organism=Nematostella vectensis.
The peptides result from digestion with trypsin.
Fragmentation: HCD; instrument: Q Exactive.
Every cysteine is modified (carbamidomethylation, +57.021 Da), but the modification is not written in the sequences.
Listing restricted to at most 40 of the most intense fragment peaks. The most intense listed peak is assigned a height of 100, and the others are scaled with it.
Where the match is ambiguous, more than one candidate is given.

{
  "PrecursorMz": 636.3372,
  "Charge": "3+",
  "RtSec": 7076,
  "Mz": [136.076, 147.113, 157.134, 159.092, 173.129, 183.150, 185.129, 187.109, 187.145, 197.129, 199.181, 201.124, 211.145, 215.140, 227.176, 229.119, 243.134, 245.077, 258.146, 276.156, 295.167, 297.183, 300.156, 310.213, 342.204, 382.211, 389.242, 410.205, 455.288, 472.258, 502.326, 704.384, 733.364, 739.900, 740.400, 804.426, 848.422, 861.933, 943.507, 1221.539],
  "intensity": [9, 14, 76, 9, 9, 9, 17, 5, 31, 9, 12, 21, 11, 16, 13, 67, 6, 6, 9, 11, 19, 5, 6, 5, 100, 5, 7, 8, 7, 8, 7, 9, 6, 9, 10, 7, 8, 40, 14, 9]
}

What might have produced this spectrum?
AIDESGRFDVISDLLEK [99%]

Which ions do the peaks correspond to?
147.113 → y1
276.156 → y2
389.242 → y3
502.326 → y4
704.384 → y6
739.900 → y13++
804.426 → y14++
861.933 → y15++
185.129 → b2
300.156 → b3
258.146 → y2-H2O
157.134 → a2
342.204 → internal DLL
740.400 → y13++ isotope

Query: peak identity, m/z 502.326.
m/z 502.326 represents y4, namely the last 4 residues (LLEK), charge 1+.